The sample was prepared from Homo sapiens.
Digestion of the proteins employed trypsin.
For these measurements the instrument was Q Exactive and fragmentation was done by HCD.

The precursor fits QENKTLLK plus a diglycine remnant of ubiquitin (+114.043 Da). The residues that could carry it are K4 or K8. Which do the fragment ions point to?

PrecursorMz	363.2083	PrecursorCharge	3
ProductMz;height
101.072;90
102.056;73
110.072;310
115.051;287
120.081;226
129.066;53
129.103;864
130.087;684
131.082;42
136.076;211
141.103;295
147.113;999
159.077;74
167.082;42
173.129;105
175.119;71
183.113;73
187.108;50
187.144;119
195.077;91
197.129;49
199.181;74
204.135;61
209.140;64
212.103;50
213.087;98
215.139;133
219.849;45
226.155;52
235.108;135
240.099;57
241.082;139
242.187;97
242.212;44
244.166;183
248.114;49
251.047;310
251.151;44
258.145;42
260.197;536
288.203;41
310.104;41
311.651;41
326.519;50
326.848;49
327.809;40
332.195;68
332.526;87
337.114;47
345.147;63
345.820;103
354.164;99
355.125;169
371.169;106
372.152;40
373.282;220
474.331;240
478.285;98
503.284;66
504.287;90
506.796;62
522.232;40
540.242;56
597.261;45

Take y1 at 147.113, y2 at 260.197 and y4 at 474.331: this evidence fits K4 and not K8. Site: K4. Peptide: QENK[+114.0429]TLLK.

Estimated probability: 0.99
Marked peaks:
101.072  a1
102.056  imm(E)
129.103  y1-H2O
130.087  y1-NH3
147.113  y1
187.144  y3(2+)
240.099  b2-H2O
241.082  b2-NH3
242.187  y2-H2O
260.197  y2
355.125  b3-NH3
372.152  b3
373.282  y3
474.331  y4
597.261  b4-NH3